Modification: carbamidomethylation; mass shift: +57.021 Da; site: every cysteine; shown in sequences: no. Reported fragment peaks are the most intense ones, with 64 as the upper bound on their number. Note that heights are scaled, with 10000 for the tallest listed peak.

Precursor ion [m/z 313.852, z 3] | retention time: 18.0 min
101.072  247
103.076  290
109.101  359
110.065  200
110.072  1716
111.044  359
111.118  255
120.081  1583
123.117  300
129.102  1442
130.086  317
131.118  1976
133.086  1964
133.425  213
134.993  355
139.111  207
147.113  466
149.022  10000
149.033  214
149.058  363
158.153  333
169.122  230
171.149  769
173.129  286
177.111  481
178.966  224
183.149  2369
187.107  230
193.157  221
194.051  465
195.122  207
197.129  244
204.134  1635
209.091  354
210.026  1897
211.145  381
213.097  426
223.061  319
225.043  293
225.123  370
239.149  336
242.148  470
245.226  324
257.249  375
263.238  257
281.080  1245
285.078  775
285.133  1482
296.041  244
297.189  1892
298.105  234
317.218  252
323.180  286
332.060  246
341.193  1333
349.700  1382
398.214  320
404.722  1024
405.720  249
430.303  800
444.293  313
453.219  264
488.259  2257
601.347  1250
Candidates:
1. IQPIFHGK: very strong
Modifications: none
Chemical formula: C45H70N12O10
Theoretical neutral mass: 938.5338 Da
Share of listed intensity explained: 29%
Protein match: Ornithine carbamoyltransferase (argF, P18186)
Residues: 40-47
Protein's organism: Bacillus subtilis
Measured neutral mass: 938.534 Da
Fragment annotation:
101.072  247 <immonium Q>
103.076  290 <?>
109.101  359 <?>
110.065  200 <?>
110.072  1716 <immonium H>
111.044  359 <?>
111.118  255 <?>
120.081  1583 <immonium F>
123.117  300 <?>
129.102  1442 <y1-H2O>
130.086  317 <y1-NH3>
131.118  1976 <?>
133.086  1964 <?>
133.425  213 <?>
134.993  355 <?>
139.111  207 <?>
147.113  466 <y1>
149.022  10000 <?>
149.033  214 <?>
149.058  363 <?>
158.153  333 <?>
169.122  230 <?>
171.149  769 <?>
173.129  286 <?>
177.111  481 <?>
178.966  224 <?>
183.149  2369 <?>
187.107  230 <y2-NH3>
193.157  221 <?>
194.051  465 <?>
195.122  207 <?>
197.129  244 <?>
204.134  1635 <y2>
209.091  354 <?>
210.026  1897 <?>
211.145  381 <?>
213.097  426 <?>
223.061  319 <?>
225.043  293 <?>
225.123  370 <b2-NH3>
239.149  336 <?>
242.148  470 <b2>
245.226  324 <?>
257.249  375 <?>
263.238  257 <?>
281.080  1245 <?>
285.078  775 <?>
285.133  1482 <?>
296.041  244 <?>
297.189  1892 <?>
298.105  234 <?>
317.218  252 <?>
323.180  286 <y3-H2O>
332.060  246 <?>
341.193  1333 <y3>
349.700  1382 <y6++>
398.214  320 <?>
404.722  1024 <?>
405.720  249 <?>
430.303  800 <?>
444.293  313 <?>
453.219  264 <?>
488.259  2257 <y4>
601.347  1250 <y5>

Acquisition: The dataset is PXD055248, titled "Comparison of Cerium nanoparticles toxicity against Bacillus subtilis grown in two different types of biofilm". The origin of the sample is Bacillus subtilis. Experimental condition: strain: NCIB3610. Proteins were cut into peptides with trypsin. Source instrument: Q Exactive.